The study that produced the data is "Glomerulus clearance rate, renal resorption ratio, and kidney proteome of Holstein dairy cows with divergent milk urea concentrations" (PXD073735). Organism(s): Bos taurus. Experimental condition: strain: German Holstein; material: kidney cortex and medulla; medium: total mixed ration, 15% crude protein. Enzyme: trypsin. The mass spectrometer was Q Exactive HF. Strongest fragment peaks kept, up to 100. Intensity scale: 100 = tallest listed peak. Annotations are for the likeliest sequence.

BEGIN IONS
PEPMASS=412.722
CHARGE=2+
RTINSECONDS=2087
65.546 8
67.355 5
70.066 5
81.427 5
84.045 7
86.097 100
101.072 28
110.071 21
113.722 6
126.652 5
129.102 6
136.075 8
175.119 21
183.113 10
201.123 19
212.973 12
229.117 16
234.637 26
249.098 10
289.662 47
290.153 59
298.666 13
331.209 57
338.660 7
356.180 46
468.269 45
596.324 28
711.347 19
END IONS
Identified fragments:
- 84.045: imm(Q-NH3)
- 86.097: imm(L/I)
- 101.072: imm(Q)
- 110.071: imm(H)
- 175.119: y1
- 201.123: a2
- 229.117: b2
- 234.637: y4(2+)
- 290.153: y5-NH3(2+)
- 298.666: y5(2+)
- 331.209: y3
- 356.180: y6(2+)
- 468.269: y4
- 596.324: y5
- 711.347: y6
Match: LDQHGVR (confidence 98%)
Cleavages seen: 5 of 6
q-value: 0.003
From protein: Prostamide/prostaglandin F synthase (PRXL2B, Q58CY6)
Organism: Bos taurus
Precursor neutral mass: 823.429 Da
Residues the ladder does not order: G5-V6